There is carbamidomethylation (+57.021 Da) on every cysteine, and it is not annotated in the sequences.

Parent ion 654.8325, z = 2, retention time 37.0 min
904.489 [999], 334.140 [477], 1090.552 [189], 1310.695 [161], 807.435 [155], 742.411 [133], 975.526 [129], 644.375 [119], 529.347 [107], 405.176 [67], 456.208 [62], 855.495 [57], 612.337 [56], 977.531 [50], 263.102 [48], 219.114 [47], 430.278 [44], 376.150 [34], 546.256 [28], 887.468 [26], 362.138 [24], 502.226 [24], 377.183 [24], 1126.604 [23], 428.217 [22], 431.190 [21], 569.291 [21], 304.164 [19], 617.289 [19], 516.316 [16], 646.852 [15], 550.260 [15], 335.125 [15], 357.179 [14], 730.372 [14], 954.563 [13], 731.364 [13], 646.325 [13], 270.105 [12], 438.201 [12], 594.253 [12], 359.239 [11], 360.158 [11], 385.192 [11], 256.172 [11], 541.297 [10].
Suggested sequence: AFDAPYDVAAIR (almost certain, 99%)
Theoretical neutral mass: 1307.6510 Da
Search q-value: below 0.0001
Species: Caulobacter vibrioides
Observed mass: 1307.650 Da
Order not shown by the fragments: A1-F2, A10-R12
Interpreted peaks:
904.489 [999] = y(8), 334.140 [477] = b(3), 1090.552 [189] = y(10), 1310.695 [161] = unknown, 807.435 [155] = y(7), 742.411 [133] = unknown, 975.526 [129] = y(9), 644.375 [119] = y(6), 529.347 [107] = y(5), 405.176 [67] = b(4), 456.208 [62] = unknown, 855.495 [57] = unknown, 612.337 [56] = unknown, 977.531 [50] = unknown, 263.102 [48] = int(FD), 219.114 [47] = b(2), 430.278 [44] = y(4), 376.150 [34] = int(PYD), 546.256 [28] = int(PYDVA), 887.468 [26] = y(8)-NH3, 362.138 [24] = unknown, 502.226 [24] = b(5), 377.183 [24] = a(4), 1126.604 [23] = unknown, 428.217 [22] = unknown, 431.190 [21] = int(FDAP), 569.291 [21] = unknown, 304.164 [19] = unknown, 617.289 [19] = int(PYDVAA), 516.316 [16] = unknown, 646.852 [15] = unknown, 550.260 [15] = unknown, 335.125 [15] = unknown, 357.179 [14] = int(DVAA), 730.372 [14] = unknown, 954.563 [13] = unknown, 731.364 [13] = unknown, 646.325 [13] = prec-NH3^2, 270.105 [12] = unknown, 438.201 [12] = unknown, 594.253 [12] = unknown, 359.239 [11] = y(3), 360.158 [11] = unknown, 385.192 [11] = unknown, 256.172 [11] = unknown, 541.297 [10] = unknown.

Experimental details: Biological source: Caulobacter vibrioides NA1000. Conditions of this sample: strain: NA1000; material: whole cells. The proteins were cleaved with trypsin. Acquired on timsTOF Pro.